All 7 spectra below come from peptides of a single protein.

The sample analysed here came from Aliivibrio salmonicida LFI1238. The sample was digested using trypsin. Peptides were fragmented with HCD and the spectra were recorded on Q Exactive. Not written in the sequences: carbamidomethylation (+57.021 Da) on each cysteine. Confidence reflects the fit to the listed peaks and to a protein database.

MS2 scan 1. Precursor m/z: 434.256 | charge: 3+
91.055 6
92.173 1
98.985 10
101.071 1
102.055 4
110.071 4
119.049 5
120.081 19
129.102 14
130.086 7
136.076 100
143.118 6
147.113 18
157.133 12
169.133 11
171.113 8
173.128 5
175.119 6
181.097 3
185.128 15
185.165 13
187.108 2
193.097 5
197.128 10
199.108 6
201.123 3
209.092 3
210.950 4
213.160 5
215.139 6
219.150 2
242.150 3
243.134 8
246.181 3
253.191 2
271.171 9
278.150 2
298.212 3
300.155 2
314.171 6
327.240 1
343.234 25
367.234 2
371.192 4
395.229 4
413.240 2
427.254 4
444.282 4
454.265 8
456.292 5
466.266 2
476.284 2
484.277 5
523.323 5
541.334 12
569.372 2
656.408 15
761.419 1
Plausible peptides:
1. IALEIGYPTPVK [99%]
Interpreted peaks: 102.055 is imm(E), 129.102 is y1-H2O, 130.086 is y1-NH3, 136.076 is imm(Y), 143.118 is int(IG-CO), 147.113 is y1, 157.133 is a2, 169.133 is int(PV-CO), 171.113 is int(IG), 181.097 is int(PT-H2O), 185.128 is b2, 197.128 is int(PV), 199.108 is int(PT), 215.139 is int(LE-CO), 243.134 is int(LE), 246.181 is y2, 271.171 is y5 2+, 298.212 is b3, 300.155 is int(EIG), 314.171 is int(ALE), 343.234 is y3, 395.229 is int(PTPV), 413.240 is int(LEIG), 427.254 is b4, 444.282 is y4, 523.323 is y5-H2O, 541.334 is y5, 761.419 is y7

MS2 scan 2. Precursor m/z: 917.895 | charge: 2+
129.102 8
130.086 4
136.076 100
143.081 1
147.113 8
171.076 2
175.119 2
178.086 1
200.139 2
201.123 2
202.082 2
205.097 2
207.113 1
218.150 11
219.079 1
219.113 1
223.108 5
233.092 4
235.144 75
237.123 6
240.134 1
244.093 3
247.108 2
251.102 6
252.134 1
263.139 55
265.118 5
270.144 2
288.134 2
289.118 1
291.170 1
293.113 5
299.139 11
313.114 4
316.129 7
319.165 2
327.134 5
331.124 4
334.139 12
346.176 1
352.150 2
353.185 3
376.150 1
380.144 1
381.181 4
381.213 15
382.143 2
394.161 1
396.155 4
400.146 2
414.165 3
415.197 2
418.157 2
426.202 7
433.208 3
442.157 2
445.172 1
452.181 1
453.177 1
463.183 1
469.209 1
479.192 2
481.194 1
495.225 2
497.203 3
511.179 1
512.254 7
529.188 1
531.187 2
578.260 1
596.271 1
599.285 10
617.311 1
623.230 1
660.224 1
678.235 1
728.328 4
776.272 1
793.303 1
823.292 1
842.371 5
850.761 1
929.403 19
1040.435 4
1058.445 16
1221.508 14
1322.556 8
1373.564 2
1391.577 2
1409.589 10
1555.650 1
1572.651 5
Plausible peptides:
1. VYYSTYESNESMYAK [99%]
Interpreted peaks: 129.102 is y1-H2O, 130.086 is y1-NH3, 136.076 is imm(Y), 147.113 is y1, 200.139 is y2-H2O, 201.123 is y2-NH3, 202.082 is int(SN), 218.150 is y2, 219.079 is int(SM), 223.108 is int(YS-CO), 233.092 is int(YS-H2O), 235.144 is a2, 237.123 is int(TY-CO), 244.093 is int(NE), 247.108 is int(TY-H2O), 251.102 is int(YS), 263.139 is b2, 265.118 is int(TY), 293.113 is int(YE), 299.139 is int(YY-CO), 313.114 is int(ESN-H2O), 327.134 is int(YY), 331.124 is int(ESN), 334.139 is int(YST-H2O), 352.150 is int(YST), 376.150 is int(TYE-H2O), 380.144 is int(YES), 381.213 is y3, 382.143 is int(SMY), 394.161 is int(TYE), 396.155 is int(YYS-H2O), 414.165 is int(YYS), 418.157 is int(SNES), 426.202 is b3, 453.177 is int(SMYA), 481.194 is int(STYE), 495.225 is b4-H2O, 512.254 is y4, 596.271 is b5-H2O, 599.285 is y5, 728.328 is y6, 842.371 is y7, 929.403 is y8, 1040.435 is y9-H2O, 1058.445 is y9, 1221.508 is y10, 1322.556 is y11, 1391.577 is y12-H2O, 1409.589 is y12, 1572.651 is y13

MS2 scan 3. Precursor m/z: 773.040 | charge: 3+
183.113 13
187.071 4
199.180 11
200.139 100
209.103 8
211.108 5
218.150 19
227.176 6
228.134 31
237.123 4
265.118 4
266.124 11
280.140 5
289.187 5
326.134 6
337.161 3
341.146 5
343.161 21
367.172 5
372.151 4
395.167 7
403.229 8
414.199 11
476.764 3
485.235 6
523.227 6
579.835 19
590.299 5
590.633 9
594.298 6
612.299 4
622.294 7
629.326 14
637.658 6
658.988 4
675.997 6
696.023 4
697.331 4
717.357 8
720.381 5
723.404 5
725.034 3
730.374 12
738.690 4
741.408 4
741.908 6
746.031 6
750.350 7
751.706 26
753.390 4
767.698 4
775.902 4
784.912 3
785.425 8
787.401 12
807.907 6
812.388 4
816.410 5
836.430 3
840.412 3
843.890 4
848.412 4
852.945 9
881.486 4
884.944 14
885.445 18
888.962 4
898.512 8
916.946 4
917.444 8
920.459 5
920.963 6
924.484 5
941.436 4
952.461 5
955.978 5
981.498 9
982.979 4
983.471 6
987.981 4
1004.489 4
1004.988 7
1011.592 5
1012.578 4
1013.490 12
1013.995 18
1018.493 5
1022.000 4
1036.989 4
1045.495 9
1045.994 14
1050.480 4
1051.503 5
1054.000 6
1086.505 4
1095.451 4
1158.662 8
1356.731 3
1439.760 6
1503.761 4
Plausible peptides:
1. NIDAAHQM(ox)M(ox)DFLLRPENAAK [99%]
Interpreted peaks: 187.071 is int(DA), 199.180 is int(LL-CO), 200.139 is a2, 209.103 is int(AH), 211.108 is b2-NH3, 218.150 is y2, 227.176 is int(LL), 228.134 is b2, 266.124 is int(HQ), 280.140 is int(AAH), 289.187 is y3, 326.134 is b3-NH3, 337.161 is int(AHQ), 341.146 is int(PEN), 343.161 is b3, 395.167 is int(DAAH), 403.229 is y4, 414.199 is b4, 485.235 is b5, 579.835 is y10 2+, 594.298 is a6, 612.299 is y6-NH3, 622.294 is b6, 629.326 is y6, 658.988 is y17 3+, 697.331 is y18 3+, 750.350 is b7, 751.706 is precursor-CH4SO 3+, 785.425 is y7, 816.410 is y14-CH4SO 2+, 848.412 is y14 2+, 881.486 is y8-NH3, 884.944 is y15-CH4SO 2+, 885.445 is y15-CH4SO 2+ isotope, 898.512 is y8, 916.946 is y15 2+, 917.444 is y15 2+ isotope, 920.459 is y16-CH4SO 2+, 920.963 is y16-CH4SO 2+ isotope, 952.461 is y16 2+, 955.978 is y17-CH4SO 2+, 987.981 is y17 2+, 1011.592 is y9, 1013.490 is y18-CH4SO 2+, 1013.995 is y18-CH4SO 2+ isotope, 1036.989 is y18-NH3 2+, 1045.495 is y18 2+, 1045.994 is y18 2+ isotope, 1050.480 is b18 2+, 1095.451 is b10-CH4SO, 1158.662 is y10, 1356.731 is y12-CH4SO, 1503.761 is y13-CH4SO

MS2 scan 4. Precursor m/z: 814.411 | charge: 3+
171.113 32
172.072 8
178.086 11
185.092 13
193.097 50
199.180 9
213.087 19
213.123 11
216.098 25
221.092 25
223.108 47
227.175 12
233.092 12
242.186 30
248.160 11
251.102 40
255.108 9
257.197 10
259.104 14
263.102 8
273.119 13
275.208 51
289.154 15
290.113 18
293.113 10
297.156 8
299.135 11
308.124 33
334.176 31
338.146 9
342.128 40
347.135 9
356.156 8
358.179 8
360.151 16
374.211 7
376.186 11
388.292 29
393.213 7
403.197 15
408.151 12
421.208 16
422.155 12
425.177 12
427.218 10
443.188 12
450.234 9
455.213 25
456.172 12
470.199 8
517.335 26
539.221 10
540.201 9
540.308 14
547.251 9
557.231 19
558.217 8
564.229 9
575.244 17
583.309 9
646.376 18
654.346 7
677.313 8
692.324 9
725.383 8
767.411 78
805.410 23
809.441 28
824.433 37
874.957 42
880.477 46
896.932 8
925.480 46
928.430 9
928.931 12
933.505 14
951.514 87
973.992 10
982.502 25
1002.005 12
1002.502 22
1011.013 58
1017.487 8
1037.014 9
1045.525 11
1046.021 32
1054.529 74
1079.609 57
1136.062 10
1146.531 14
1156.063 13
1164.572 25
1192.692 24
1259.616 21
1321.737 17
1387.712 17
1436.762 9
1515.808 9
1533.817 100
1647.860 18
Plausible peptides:
1. LGYSGNTTNPDEIKAAYEELKK [99%]
Interpreted peaks: 171.113 is b2, 172.072 is int(GN), 185.092 is int(PD-CO), 193.097 is int(GY-CO), 213.087 is int(PD), 216.098 is int(NT), 221.092 is int(GY), 223.108 is int(YS-CO), 233.092 is int(YS-H2O), 242.186 is int(IK), 251.102 is int(YS), 255.108 is int(GNT-H2O), 257.197 is y2-H2O, 259.104 is int(SGN), 273.119 is int(GNT), 275.208 is y2, 290.113 is int(GYS-H2O), 293.113 is int(YE), 308.124 is int(GYS), 334.176 is b3, 342.128 is int(PDE), 360.151 is int(SGNT), 388.292 is y3, 393.213 is a4, 403.197 is b4-H2O, 421.208 is b4, 422.155 is int(YEE), 455.213 is int(PDEI), 456.172 is int(NPDE), 517.335 is y4, 540.308 is y9 2+, 575.244 is b6-NH3, 583.309 is int(PDEIK), 646.376 is y5, 654.346 is int(PDEIKA), 767.411 is y13 2+, 809.441 is y6, 824.433 is y14 2+, 874.957 is y15 2+, 880.477 is y7, 925.480 is y16 2+, 933.505 is y8-H2O, 951.514 is y8, 973.992 is y17-NH3 2+, 982.502 is y17 2+, 1002.005 is y18-H2O 2+, 1002.502 is y18-NH3 2+, 1011.013 is y18 2+, 1045.525 is y19-H2O 2+, 1046.021 is y19-NH3 2+, 1054.529 is y19 2+, 1079.609 is y9, 1136.062 is y20 2+, 1156.063 is y21-NH3 2+, 1164.572 is y21 2+, 1192.692 is y10, 1321.737 is y11, 1436.762 is y12, 1515.808 is y13-H2O, 1533.817 is y13, 1647.860 is y14

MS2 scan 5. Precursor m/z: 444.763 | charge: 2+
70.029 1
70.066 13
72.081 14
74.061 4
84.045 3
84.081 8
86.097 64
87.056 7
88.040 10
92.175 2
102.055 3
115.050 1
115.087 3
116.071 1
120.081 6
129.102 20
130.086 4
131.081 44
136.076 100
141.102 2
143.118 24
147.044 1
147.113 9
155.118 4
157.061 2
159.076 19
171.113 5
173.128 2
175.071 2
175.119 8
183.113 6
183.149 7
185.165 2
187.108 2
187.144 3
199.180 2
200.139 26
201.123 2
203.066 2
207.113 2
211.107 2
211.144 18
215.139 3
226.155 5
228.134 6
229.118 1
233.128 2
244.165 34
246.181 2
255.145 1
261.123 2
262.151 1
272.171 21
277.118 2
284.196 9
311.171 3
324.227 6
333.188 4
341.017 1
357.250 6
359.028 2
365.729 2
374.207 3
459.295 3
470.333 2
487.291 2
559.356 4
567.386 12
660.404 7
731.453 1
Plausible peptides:
1. SAYPLLPK [99%]
Interpreted peaks: 70.066 is imm(P), 84.081 is imm(K-NH3), 86.097 is imm(L/I), 129.102 is y1-H2O, 130.086 is y1-NH3, 131.081 is a2, 136.076 is imm(Y), 147.113 is y1, 159.076 is b2, 183.149 is int(PL-CO), 211.144 is int(PL), 226.155 is y2-H2O, 233.128 is int(YP-CO), 244.165 is y2, 261.123 is int(YP), 284.196 is y5 2+, 324.227 is int(PLL), 357.250 is y3, 365.729 is y6 2+, 374.207 is int(YPL), 470.333 is y4, 487.291 is int(YPLL), 567.386 is y5

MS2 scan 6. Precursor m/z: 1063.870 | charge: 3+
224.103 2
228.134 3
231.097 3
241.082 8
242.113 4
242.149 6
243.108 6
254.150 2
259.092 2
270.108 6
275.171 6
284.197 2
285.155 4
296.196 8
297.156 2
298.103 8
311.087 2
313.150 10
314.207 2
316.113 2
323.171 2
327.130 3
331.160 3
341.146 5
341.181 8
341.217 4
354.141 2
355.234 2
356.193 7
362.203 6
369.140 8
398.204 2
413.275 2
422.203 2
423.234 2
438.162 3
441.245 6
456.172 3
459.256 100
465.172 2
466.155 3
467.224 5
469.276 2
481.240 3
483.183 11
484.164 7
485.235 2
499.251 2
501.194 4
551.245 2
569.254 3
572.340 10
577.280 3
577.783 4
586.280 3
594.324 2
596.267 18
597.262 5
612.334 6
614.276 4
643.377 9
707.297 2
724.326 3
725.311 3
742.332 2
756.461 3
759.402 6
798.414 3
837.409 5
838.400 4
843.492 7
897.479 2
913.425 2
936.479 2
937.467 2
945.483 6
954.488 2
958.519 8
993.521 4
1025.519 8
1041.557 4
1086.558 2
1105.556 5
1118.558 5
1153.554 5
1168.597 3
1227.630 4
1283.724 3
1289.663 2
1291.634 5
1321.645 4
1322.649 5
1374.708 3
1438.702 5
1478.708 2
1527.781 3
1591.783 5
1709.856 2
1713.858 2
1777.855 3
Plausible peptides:
1. EEGANIQIVWPDKGTIFWM(ox)DSLAIPSGAK [99%]
Interpreted peaks: 224.103 is int(PSG-H2O), 228.134 is int(NI), 231.097 is a2, 241.082 is b2-H2O, 242.113 is int(PSG), 242.149 is int(IQ), 243.108 is int(GAN), 259.092 is b2, 275.171 is y3, 298.103 is b3-H2O, 313.150 is int(PSGA), 316.113 is b3, 341.181 is int(PDK), 341.217 is int(QIV), 355.234 is int(IQI), 356.193 is int(NIQ), 362.203 is y4, 369.140 is b4-H2O, 398.204 is int(PDKG), 441.245 is y5-H2O, 459.256 is y5, 469.276 is int(NIQI), 483.183 is b5-H2O, 484.164 is b5-NH3, 499.251 is int(PDKGT), 501.194 is b5, 572.340 is y6, 586.280 is a6, 596.267 is b6-H2O, 612.334 is int(PDKGTI), 614.276 is b6, 643.377 is y7, 724.326 is b7-H2O, 725.311 is b7-NH3, 742.332 is b7, 756.461 is y8, 837.409 is b8-H2O, 838.400 is b8-NH3, 843.492 is y9, 936.479 is b9-H2O, 937.467 is b9-NH3, 954.488 is b9, 958.519 is y10, 993.521 is y19-CH4SO 2+, 1025.519 is y19 2+, 1041.557 is y11-CH4SO, 1086.558 is y20-CH4SO 2+, 1105.556 is y11, 1118.558 is y20 2+, 1227.630 is y12-CH4SO, 1291.634 is y12, 1374.708 is y13-CH4SO, 1438.702 is y13, 1709.856 is y16

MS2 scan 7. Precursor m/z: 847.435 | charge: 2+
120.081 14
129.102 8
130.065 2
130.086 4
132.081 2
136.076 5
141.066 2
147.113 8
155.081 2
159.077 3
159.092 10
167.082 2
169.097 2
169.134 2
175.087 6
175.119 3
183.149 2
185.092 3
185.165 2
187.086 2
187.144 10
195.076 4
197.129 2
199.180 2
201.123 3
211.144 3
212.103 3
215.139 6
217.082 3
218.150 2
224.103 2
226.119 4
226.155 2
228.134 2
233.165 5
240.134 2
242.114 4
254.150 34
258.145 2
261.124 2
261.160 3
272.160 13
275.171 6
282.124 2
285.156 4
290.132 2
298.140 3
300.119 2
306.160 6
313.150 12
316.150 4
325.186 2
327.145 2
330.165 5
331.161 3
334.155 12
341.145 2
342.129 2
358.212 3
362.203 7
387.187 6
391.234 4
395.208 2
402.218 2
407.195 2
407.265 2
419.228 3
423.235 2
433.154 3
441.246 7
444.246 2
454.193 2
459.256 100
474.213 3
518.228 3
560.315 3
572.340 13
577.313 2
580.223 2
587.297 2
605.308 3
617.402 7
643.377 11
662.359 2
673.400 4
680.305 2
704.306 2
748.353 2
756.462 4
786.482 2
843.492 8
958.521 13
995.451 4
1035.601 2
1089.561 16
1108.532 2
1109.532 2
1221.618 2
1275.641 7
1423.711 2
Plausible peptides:
1. GTIFWMDSLAIPSGAK [99%]
Interpreted peaks: 120.081 is imm(F), 129.102 is y1-H2O, 130.086 is y1-NH3, 141.066 is b2-H2O, 147.113 is y1, 159.077 is b2, 159.092 is imm(W), 167.082 is int(PS-H2O), 183.149 is int(IP-CO), 185.092 is int(PS), 187.144 is int(TI-CO), 197.129 is int(TI-H2O), 201.123 is y2-NH3, 211.144 is int(IP), 215.139 is int(TI), 218.150 is y2, 224.103 is int(PSG-H2O), 233.165 is int(IF-CO), 242.114 is int(PSG), 254.150 is b3-H2O, 258.145 is y3-NH3, 261.160 is int(IF), 272.160 is b3, 275.171 is y3, 298.140 is int(DSL-H2O), 306.160 is int(FW-CO), 313.150 is int(PSGA), 316.150 is int(DSL), 334.155 is int(FW), 362.203 is y4, 387.187 is int(DSLA), 391.234 is a4, 419.228 is b4, 433.154 is int(WMD), 441.246 is y5-H2O, 459.256 is y5, 572.340 is y6, 577.313 is a5, 580.223 is int(FWMD), 587.297 is b5-H2O, 605.308 is b5, 643.377 is y7, 756.462 is y8, 843.492 is y9, 958.521 is y10, 1089.561 is y11, 1275.641 is y12

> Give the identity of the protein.
Putrescine-binding periplasmic protein (potD, B6ELV1).

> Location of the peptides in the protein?
VYYSTYESNESMYAK (54-68), LGYSGNTTNPDEIKAAYEELKK (179-200), EEGANIQIVWPDKGTIFWMDSLAIPSGAK (237-265), GTIFWMDSLAIPSGAK (250-265), NIDAAHQMMDFLLRPENAAK (266-285), IALEIGYPTPVK (286-297), SAYPLLPK (298-305).

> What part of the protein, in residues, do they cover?
They cover 106 of 347 residues (31%).